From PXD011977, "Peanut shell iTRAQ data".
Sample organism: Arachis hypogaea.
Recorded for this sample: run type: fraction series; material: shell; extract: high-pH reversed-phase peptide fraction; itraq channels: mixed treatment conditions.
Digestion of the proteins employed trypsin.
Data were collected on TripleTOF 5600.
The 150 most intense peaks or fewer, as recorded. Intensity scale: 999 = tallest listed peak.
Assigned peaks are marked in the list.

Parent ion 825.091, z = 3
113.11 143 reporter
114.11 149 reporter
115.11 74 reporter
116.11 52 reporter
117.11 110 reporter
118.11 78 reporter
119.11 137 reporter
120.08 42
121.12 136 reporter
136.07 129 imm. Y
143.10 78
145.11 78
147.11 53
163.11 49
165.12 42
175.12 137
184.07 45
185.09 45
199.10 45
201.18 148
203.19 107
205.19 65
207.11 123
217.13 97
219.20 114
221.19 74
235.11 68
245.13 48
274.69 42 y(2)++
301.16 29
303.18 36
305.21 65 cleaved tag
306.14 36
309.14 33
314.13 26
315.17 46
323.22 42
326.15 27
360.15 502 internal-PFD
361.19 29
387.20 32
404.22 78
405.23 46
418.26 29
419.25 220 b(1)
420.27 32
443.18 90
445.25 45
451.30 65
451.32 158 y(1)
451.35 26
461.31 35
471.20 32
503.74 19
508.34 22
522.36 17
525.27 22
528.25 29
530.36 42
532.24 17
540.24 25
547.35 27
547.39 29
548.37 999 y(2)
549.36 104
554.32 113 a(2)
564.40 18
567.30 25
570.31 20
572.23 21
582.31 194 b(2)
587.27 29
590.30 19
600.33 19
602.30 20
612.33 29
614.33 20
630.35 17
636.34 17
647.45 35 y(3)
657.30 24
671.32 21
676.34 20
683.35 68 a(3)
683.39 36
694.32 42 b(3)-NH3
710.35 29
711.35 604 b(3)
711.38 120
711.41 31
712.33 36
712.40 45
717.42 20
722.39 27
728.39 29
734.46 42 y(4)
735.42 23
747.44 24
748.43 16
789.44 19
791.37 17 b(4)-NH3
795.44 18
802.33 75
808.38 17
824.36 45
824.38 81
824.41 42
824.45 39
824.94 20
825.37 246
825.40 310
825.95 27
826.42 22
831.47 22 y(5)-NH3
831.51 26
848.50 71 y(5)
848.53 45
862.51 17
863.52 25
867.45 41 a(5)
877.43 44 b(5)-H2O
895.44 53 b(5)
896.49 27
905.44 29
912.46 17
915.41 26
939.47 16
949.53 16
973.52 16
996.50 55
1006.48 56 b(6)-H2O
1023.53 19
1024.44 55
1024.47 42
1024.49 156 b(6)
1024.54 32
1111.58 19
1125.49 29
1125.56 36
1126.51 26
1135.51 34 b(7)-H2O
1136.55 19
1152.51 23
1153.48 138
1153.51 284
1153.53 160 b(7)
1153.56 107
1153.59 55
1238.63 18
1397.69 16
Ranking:
1. (itraq8)-NYEPSEEPFDINSVPK(itraq8) 99%
PTMs: an iTRAQ 8-plex tag on the N-terminus and an iTRAQ 8-plex tag on K16; Molecular formula: C97[13C]14H169N25[15N]2O36; Calculated mass: 2472.2634 Da; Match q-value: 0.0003; Precursor neutral mass: 2472.251 Da; Stretches of unproven order: P4-S5, P8-I11